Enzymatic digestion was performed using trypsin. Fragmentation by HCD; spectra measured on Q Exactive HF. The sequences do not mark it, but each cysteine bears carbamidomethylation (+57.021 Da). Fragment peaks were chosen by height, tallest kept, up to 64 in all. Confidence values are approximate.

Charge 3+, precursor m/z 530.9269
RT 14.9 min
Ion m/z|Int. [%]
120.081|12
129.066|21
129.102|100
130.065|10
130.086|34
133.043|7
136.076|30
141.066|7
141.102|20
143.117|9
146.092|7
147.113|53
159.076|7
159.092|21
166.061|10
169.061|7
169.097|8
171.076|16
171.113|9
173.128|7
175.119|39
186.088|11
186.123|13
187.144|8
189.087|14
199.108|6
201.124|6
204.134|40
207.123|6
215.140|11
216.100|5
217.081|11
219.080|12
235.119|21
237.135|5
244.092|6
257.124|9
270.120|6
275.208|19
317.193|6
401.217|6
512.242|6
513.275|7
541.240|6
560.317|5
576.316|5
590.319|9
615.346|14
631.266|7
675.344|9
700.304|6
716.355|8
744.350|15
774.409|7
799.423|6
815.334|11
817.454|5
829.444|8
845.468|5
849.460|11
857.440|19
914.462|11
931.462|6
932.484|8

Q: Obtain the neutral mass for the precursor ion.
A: Neutral mass = 3 × (m/z − 1.00728) = 1589.759 Da.

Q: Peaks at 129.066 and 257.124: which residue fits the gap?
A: The residue matching the gap of 128.058 is glutamine (Q), residue mass 128.059.

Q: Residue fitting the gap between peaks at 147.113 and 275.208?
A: Spacing 128.095 -> lysine (K), residue mass 128.095.

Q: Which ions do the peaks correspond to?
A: 147.113 y1, 275.208 y2, 576.316 y4, 129.066 b2, 257.124 b3, 129.102 y1-H2O, 130.086 y1-NH3, 401.217 y6-NH3++, 159.092 Imm-W

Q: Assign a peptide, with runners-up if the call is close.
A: AGQWSENNKWDKK (prob. 99%)

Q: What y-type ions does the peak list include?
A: y1, y2 and y4.

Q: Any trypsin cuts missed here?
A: 2 skipped, after K9 and K12.